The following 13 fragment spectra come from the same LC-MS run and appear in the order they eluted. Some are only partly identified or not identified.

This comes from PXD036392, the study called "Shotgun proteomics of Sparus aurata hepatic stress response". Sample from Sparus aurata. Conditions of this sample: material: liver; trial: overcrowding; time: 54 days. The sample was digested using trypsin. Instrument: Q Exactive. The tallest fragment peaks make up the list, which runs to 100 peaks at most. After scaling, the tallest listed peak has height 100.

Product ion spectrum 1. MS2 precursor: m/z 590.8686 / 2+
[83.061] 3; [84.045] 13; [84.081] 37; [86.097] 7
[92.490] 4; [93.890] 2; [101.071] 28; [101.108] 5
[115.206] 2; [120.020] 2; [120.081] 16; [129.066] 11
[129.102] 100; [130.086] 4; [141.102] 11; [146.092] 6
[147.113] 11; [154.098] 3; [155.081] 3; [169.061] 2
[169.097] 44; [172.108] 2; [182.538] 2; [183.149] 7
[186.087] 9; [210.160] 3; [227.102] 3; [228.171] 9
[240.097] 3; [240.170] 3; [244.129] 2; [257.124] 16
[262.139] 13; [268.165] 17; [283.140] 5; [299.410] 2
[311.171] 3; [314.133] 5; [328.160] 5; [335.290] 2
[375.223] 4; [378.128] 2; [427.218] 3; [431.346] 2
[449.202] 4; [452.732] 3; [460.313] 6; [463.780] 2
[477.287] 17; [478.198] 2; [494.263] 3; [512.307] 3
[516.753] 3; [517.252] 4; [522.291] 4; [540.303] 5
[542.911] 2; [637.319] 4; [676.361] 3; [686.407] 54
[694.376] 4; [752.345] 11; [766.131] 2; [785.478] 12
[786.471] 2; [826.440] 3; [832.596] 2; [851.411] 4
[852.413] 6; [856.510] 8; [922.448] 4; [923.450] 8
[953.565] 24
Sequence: KVPAVPESLLK
Assignment confidence: 99%
Could also be: none
Modified residues: none; Formula: C55H97N13O15; Error: -0.1 ppm; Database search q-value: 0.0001; Precursor neutral mass: 1179.723 Da
Fragment annotation: 84.045 is imm E-H2O, 84.081 is imm K-NH3, 86.097 is imm L/I, 101.108 is a1, 129.102 is y1-H2O, 130.086 is y1-NH3, 147.113 is y1, 210.160 is b2-H2O, 228.171 is b2, 268.165 is int. VPA, 314.133 is int. PES, 427.218 is int. PESL, 460.313 is y4, 477.287 is y9 2+, 494.263 is int. PAVPE, 540.303 is int. PESLL, 686.407 is y6, 785.478 is y7, 856.510 is y8, 953.565 is y9

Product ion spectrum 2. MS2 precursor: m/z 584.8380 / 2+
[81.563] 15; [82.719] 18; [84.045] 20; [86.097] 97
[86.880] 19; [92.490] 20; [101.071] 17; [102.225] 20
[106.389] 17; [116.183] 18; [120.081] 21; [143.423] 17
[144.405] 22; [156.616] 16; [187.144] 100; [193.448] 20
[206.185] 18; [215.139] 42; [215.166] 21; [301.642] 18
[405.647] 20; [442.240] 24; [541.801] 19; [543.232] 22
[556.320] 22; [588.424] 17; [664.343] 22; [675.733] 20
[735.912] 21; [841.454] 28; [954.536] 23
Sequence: TIIGIDVNPAR
Assignment confidence: 90%
Could also be: none
Modified residues: none; Formula: C51H89N15O16; Error: +0.2 ppm; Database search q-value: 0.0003; Precursor neutral mass: 1167.661 Da
Fragment annotation: 86.097 is imm L/I, 187.144 is a2, 215.139 is b2, 556.320 is y5, 841.454 is y8, 954.536 is y9

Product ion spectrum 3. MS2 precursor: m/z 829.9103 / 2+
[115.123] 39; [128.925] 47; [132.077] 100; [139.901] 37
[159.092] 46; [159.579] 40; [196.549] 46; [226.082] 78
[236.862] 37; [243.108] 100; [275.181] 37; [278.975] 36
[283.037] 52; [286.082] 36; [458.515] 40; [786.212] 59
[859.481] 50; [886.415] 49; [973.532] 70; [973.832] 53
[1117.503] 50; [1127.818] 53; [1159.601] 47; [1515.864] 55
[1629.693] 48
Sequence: NQADAWNNSAIDLVK
Assignment confidence: 90%
Could also be: none
Modified residues: none; Formula: C71H111N21O25; Error: +0.0 ppm; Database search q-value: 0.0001; Precursor neutral mass: 1657.806 Da
Fragment annotation: 159.092 is imm W, 226.082 is b2-NH3, 243.108 is b2, 859.481 is y8, 973.532 is y9, 1159.601 is y10

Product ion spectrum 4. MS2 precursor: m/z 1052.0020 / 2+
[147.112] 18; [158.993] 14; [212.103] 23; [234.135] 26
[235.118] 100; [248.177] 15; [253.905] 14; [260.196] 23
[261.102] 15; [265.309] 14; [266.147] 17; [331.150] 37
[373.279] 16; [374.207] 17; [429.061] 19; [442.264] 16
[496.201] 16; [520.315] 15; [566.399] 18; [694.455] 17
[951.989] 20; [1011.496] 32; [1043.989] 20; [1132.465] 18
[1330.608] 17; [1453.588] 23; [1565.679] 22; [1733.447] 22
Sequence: HPNYNSWNIDNDIM[Oxidation]LIK
Assignment confidence: 90%
Could also be: none
Modified residues: oxidation on M14; Formula: C93H139N25O29S; Error: +0.2 ppm; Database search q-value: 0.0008; Precursor neutral mass: 2101.989 Da
Fragment annotation: 147.112 is y1, 212.103 is int. PN, 235.118 is b2, 260.196 is y2, 331.150 is b3-H2O, 373.279 is y3, 374.207 is int. IM[Oxidation]L, 520.315 is y4, 1565.679 is b13-H2O

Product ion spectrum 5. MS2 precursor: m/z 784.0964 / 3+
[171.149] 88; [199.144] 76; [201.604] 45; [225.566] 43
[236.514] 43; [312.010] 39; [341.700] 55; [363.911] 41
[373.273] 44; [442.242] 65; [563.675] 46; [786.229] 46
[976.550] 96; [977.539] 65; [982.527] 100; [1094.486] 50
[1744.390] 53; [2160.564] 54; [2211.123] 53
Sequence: VVVNGGVGIDHLDVPYINSVGVK
Assignment confidence: 60%
Could also be: none
Precursor neutral mass: 2349.267 Da
Fragment annotation: 171.149 is a2, 199.144 is b2, 976.550 is y9

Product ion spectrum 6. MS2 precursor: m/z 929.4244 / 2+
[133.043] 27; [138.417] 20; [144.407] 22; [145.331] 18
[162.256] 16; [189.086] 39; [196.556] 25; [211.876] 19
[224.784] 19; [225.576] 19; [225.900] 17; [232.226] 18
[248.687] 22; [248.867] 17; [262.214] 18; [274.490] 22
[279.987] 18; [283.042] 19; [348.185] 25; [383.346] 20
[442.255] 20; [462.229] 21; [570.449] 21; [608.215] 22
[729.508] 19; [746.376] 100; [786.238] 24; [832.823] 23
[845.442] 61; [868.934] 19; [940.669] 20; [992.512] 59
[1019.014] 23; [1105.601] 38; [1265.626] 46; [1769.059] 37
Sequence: SEGDGFC[Carbamidomethyl]LFVGNLNSNK
Assignment confidence: 90%
Could also be: none
Modified residues: carbamidomethylation on C7; Formula: C79H120N22O28S; Error: -1.1 ppm; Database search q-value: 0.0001; Precursor neutral mass: 1856.834 Da
Fragment annotation: 133.043 is imm C(cam), 189.086 is a2, 348.185 is y3, 462.229 is y4, 746.376 is y7, 845.442 is y8, 992.512 is y9, 1105.601 is y10, 1265.626 is y11

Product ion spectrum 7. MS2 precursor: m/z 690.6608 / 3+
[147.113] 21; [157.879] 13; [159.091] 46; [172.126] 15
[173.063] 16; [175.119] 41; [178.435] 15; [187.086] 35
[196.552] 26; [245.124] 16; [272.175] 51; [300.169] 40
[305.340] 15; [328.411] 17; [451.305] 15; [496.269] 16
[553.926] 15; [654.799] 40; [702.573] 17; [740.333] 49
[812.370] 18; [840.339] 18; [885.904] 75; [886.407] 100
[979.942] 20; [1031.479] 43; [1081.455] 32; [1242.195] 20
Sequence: LWFTVDRAPEDWEYSR
Assignment confidence: 90%
Could also be: none
Modified residues: none; Formula: C96H132N24O28; Error: -1.8 ppm; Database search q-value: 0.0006; Precursor neutral mass: 2068.961 Da
Fragment annotation: 159.091 is imm W, 175.119 is y1, 245.124 is y2-NH3, 272.175 is a2, 300.169 is b2, 654.799 is y10 2+, 740.333 is y5, 812.370 is y13 2+, 885.904 is y14 2+, 886.407 is y14 2+ 13C, 1081.455 is y8

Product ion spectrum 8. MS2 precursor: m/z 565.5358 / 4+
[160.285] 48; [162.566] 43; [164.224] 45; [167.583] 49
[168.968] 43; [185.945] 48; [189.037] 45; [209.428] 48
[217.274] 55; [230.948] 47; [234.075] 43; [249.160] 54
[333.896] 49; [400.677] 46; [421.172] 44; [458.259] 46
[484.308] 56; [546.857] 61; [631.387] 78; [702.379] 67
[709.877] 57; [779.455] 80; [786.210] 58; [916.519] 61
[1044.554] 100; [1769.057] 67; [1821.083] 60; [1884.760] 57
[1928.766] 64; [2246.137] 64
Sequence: LYGEQSYQFVEHFLGGTRK
Assignment confidence: 60%
Could also be: none
Precursor neutral mass: 2258.114 Da
Fragment annotation: 249.160 is a2, 458.259 is y8 2+, 631.387 is y6, 709.877 is y12 2+, 1044.554 is y9

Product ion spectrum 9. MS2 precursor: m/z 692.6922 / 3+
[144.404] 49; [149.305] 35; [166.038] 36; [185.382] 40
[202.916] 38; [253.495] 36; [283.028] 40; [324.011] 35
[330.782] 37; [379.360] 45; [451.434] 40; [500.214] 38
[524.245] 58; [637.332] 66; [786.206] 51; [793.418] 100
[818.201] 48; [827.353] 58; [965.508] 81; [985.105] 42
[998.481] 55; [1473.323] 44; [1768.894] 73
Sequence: LAQGDEAVVDITAGVLYADR
Assignment confidence: 90%
Could also be: none
Modified residues: none; Formula: C90H146N24O32; Error: +0.6 ppm; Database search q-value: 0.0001; Precursor neutral mass: 2075.055 Da
Fragment annotation: 524.245 is y4, 637.332 is y5, 793.418 is y7, 965.508 is y9, 998.481 is b10

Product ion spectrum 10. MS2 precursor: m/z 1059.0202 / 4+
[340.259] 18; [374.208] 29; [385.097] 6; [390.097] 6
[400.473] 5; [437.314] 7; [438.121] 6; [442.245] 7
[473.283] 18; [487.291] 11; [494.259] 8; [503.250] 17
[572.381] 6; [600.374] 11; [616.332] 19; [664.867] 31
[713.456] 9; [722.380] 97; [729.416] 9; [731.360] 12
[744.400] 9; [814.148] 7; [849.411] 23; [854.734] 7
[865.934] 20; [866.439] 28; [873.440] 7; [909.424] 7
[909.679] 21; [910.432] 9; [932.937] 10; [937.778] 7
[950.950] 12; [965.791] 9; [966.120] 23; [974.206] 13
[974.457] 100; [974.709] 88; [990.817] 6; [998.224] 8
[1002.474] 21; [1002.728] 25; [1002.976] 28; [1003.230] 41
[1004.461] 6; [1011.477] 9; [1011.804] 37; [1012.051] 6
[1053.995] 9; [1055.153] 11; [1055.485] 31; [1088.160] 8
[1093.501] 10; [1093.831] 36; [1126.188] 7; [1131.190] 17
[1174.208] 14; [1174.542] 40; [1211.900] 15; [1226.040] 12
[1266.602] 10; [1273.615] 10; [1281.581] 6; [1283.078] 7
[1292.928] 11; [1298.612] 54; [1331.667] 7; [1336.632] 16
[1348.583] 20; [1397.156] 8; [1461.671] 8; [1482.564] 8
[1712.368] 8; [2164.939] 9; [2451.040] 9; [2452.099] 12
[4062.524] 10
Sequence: LILPYLELDMHSFDLGMENRDATDDRVTVEAAEAVQR
Assignment confidence: 90%
Could also be: none
Modified residues: none; Formula: C182H290N50O62S2; Error: -0.0 ppm; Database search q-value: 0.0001; Precursor neutral mass: 4232.052 Da
Fragment annotation: 340.259 is b3, 374.208 is int. LPY, 437.314 is b4, 473.283 is y4, 487.291 is int. ILPY, 503.250 is int. PYLE, 572.381 is a5, 600.374 is b5, 616.332 is int. PYLEL, 664.867 is y12 2+, 713.456 is b6, 722.380 is y13 2+, 731.360 is int. PYLELD, 744.400 is y7, 849.411 is y23 3+, 865.934 is y16 2+, 866.439 is y16 2+ 13C, 873.440 is y8, 965.791 is y26 3+, 966.120 is y26 3+ 13C, 974.206 is y34 4+, 1002.474 is y35 4+, 1002.728 is y35 4+ 13C, 1002.976 is y35 4+ 13C2, 1003.230 is y35 4+ 13C3, 1011.477 is y27 3+, 1055.153 is y28 3+, 1055.485 is y28 3+ 13C, 1093.501 is y29 3+, 1093.831 is y29 3+ 13C, 1131.190 is y30 3+, 1174.208 is y31 3+, 1174.542 is y31 3+ 13C, 1211.900 is y32 3+, 1273.615 is y23 2+, 1298.612 is y34 3+

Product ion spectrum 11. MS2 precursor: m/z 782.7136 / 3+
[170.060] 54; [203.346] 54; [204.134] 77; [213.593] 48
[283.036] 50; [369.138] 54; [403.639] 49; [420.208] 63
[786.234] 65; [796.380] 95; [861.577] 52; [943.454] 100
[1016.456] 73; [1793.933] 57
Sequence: APQEIQEFLAWQQDLESEGK
Assignment confidence: 60%
Could also be: none
Precursor neutral mass: 2345.119 Da
Fragment annotation: 204.134 is y2, 420.208 is y4, 796.380 is b7, 943.454 is b8, 1016.456 is y9-NH3

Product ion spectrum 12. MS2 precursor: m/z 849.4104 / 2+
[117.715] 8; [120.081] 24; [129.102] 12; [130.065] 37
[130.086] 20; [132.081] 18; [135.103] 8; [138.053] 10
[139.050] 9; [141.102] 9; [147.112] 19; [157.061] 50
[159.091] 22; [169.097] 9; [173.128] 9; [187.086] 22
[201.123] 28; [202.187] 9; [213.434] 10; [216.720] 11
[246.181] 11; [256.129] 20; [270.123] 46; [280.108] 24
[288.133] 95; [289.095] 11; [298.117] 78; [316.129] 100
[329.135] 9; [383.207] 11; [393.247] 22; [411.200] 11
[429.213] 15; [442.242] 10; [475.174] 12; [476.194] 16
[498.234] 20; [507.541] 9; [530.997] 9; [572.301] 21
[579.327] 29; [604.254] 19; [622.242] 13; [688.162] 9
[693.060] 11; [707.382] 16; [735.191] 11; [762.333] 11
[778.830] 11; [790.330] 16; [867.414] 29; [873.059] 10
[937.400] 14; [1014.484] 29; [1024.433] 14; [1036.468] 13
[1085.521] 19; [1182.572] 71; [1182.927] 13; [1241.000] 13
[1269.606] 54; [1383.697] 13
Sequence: EWISPAFC[Carbamidomethyl]QWFVK
Assignment confidence: 99%
Could also be: none
Modified residues: carbamidomethylation on C8; Formula: C83H112N18O19S; Error: -0.6 ppm; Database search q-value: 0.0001; Precursor neutral mass: 1696.806 Da
Fragment annotation: 120.081 is imm F, 129.102 is y1-H2O, 130.086 is y1-NH3, 141.102 is int. PA-CO, 147.112 is y1, 159.091 is imm W, 169.097 is int. PA, 173.128 is int. IS-CO, 201.123 is int. IS, 246.181 is y2, 256.129 is int. SPA, 288.133 is a2, 289.095 is int. C[Carbamidomethyl]Q, 298.117 is b2-H2O, 316.129 is b2, 393.247 is y3, 411.200 is b3-H2O, 429.213 is b3, 475.174 is int. C[Carbamidomethyl]QW, 476.194 is int. PAFC[Carbamidomethyl], 498.234 is b4-H2O, 579.327 is y4, 604.254 is int. PAFC[Carbamidomethyl]Q, 622.242 is int. FC[Carbamidomethyl]QW, 707.382 is y5, 790.330 is int. PAFC[Carbamidomethyl]QW, 867.414 is y6, 1014.484 is y7, 1085.521 is y8, 1182.572 is y9, 1269.606 is y10

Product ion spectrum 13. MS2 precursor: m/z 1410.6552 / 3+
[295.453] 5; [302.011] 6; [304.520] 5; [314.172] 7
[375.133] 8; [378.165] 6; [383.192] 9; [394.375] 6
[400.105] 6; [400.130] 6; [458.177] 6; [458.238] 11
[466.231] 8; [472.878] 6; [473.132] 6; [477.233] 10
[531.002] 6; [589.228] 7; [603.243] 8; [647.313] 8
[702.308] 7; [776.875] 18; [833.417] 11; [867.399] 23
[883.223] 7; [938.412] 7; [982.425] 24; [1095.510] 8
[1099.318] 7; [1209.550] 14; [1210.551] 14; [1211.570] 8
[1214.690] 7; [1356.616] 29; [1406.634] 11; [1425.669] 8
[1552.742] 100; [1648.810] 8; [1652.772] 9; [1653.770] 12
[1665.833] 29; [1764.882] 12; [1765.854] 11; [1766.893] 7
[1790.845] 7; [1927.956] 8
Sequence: EALSTYGTDSQMTSLLDQM[Oxidation]DVYVLPVFNIDGYDFTHK
Assignment confidence: 45%
Could also be: EALSTYGTDSQM[Oxidation]TSLLDQMDVYVLPVFNIDGYDFTHK, probability 45%
The site of the modification is ambiguous.
Precursor neutral mass: 4228.944 Da
Fragment annotation (first sequence): 314.172 is b3, 378.165 is int. DVY, 383.192 is b4-H2O, 458.238 is int. PVFN, 477.233 is int. DVYV, 647.313 is y5, 776.875 is y13 2+, 833.417 is y14 2+, 867.399 is y7, 938.412 is b9, 982.425 is y8, 1095.510 is y9, 1209.550 is y10, 1210.551 is y10 13C, 1356.616 is y11, 1552.742 is y13, 1648.810 is y14-NH3, 1665.833 is y14, 1764.882 is y15, 1927.956 is y16